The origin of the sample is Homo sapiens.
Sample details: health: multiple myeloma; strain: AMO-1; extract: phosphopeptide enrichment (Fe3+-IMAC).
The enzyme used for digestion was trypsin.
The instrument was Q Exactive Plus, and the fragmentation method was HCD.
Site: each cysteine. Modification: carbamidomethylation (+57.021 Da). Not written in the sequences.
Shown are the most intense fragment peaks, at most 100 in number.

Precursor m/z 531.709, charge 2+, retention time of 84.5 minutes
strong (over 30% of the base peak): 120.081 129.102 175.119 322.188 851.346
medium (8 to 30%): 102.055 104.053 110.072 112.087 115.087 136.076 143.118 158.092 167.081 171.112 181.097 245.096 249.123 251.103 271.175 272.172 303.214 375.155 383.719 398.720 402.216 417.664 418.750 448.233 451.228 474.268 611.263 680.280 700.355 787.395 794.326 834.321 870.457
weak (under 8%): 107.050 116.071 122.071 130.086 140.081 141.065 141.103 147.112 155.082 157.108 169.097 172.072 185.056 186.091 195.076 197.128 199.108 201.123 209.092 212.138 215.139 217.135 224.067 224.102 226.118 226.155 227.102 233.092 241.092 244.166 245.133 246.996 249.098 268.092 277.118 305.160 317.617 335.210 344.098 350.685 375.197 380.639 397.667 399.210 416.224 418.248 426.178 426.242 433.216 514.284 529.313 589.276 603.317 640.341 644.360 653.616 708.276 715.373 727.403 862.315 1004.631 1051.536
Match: LGNS(+79.97)CEFR - 0.99
Formula: C40H64N13O17PS
Bonds covered: 5 of 7
From protein: Double-stranded RNA-specific adenosine deaminase (ADAR, P55265)
Organism: Homo sapiens
Measured neutral mass: 1061.403 Da
Stretches of unproven order: L1-G2, N3-S4
Ion assignments: 175.119 y1; 851.346 y7-H3PO4; 322.188 y2; 120.081 F immonium; 794.326 y6-H3PO4; 680.280 y5-H3PO4; 158.092 y1-NH3; 611.263 y4; 171.112 b2; 451.228 y3; 143.118 a2; 102.055 E immonium; 112.087 R-NH3 immonium; 426.178 y7-H3PO4++; 397.667 y6-H3PO4++; 305.160 y2-NH3; 157.108 y1-H2O; 433.216 y3-H2O